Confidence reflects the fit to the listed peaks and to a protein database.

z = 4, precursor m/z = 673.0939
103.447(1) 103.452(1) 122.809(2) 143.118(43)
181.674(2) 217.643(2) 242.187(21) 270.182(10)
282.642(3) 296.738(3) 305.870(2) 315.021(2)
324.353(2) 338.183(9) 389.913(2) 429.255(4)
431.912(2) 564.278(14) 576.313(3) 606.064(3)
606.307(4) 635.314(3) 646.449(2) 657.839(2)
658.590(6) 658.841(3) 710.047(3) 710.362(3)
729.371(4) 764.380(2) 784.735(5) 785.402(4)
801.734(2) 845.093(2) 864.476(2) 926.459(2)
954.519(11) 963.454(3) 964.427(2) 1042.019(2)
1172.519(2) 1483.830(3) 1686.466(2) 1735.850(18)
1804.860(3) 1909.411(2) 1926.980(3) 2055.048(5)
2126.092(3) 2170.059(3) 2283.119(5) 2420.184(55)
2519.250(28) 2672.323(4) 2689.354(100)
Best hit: (+229.16)-VVHLYRNGK(+72.02)DQDAEQAPEYR (30%)
Identified fragments:
338.183	y2
564.278	y4
282.642	y4++
635.314	y5
963.454	y8
1483.830	b10
576.313	b12+++
1926.980	b14
2055.048	b15
2126.092	b16
784.735	b18+++
2689.354	prec

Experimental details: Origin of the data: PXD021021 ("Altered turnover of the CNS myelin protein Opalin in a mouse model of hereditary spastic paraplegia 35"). The biological material was derived from Mus musculus. Sample details: material: brain myelin; mixed conditions: wild type and FA2H knockout at 6, 13 and 17 months. Protease for the digest: trypsin. The data come from LTQ Orbitrap Velos. Note that fragments of known charge are reported as if singly charged.